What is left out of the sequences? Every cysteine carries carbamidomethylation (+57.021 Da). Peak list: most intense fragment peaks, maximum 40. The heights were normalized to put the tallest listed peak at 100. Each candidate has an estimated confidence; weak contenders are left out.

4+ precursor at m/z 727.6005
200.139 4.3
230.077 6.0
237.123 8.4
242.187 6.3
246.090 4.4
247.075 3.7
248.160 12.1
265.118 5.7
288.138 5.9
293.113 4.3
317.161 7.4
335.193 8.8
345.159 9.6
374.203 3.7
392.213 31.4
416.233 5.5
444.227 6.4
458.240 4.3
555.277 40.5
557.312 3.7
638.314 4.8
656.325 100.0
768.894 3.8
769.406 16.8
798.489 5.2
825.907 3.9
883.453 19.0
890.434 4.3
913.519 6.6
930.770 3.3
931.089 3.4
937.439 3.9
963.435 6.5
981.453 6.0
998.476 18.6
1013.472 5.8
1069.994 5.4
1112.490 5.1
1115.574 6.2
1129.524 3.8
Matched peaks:
248.160 → y2 +TK
335.193 → y3 +S
392.213 → y4 +G
555.277 → y5 +Y
656.325 → y6 +T
769.406 → y7 +I
883.453 → y8 +N
998.476 → y9 +D
1129.524 → y10 +M
288.138 → b3 +VGM
345.159 → b4 +G
444.227 → b5 +V
557.312 → b6 +L
798.489 → b8 +KL
913.519 → b9 +D
1115.574 → b11 +SD
825.907 → b15 2+
1069.994 → b19 2+
374.203 → y4-H2O
638.314 → y6-H2O
981.453 → y9-NH3
1112.490 → y10-NH3
416.233 → a5
230.077 → int(DN)
237.123 → int(TY-CO)
242.187 → int(LK)
246.090 → int(GMG)
247.075 → int(MD)
265.118 → int(TY)
293.113 → int(YE)
Sequence: VGMGVLKLDSDKYEDQMDNITYGSTK
How sure: very high
Formula: C124H199N31O45S2; Calculated monoisotopic mass: 2906.3678 Da; Cleavages seen: 17 of 25; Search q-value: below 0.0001; Protein: Uncharacterized protein (LtaPh_2706400, A0A640KK59); Position in protein: 757-782; Precursor neutral mass: 2906.373 Da; Order not shown by the fragments: V1-M3, K7-L8, S10-D11, K12-D15, T25-K26

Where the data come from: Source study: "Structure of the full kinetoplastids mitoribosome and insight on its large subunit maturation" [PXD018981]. Species listed for the study: Leishmania tarentolae and Trypanosoma cruzi cruzi. The protein sample was treated with trypsin for digestion. Instrument of acquisition: Q Exactive.